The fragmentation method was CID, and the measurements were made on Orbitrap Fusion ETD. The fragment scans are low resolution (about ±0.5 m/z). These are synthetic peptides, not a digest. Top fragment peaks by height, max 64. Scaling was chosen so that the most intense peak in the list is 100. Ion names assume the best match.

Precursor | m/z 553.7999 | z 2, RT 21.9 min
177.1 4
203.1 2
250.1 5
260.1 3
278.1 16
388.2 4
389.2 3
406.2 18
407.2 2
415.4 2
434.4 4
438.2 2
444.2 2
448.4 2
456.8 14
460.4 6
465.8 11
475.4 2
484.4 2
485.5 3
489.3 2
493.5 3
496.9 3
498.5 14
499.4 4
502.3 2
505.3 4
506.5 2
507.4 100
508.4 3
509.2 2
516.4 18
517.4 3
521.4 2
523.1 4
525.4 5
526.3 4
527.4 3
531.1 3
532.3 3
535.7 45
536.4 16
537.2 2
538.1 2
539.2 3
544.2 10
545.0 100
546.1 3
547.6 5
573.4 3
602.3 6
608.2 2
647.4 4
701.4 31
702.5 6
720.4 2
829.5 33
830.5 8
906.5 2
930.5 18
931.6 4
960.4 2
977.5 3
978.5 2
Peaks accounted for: 177.1 = y2 +TG, 505.3 = y5 +VQT, 701.4 = y7 +PV, 829.5 = y8 +K, 602.3 = b5, 930.5 = b8 +VQT, 465.8 = b8^2+, 516.4 = b9^2+ +T, 456.8 = b8-18^2+, 507.4 = b9-18^2+, 250.1 = a2, 278.1 = b2 or y3, 406.2 = y4 or b3, 545.0 = parent-18^2+, 702.5 = y7 M+1, 830.5 = y8 M+1, 931.6 = b8 M+1
Candidates: {"NYKPVVQTTG": "almost certain, 99%"}
Mods: none
Elemental formula: C49H79N13O16
Precursor mass error: +7.7 ppm
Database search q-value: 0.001
Termini: one end was not made by the enzyme
Stretches of unproven order: N1-Y2, P4-V5, V6-T8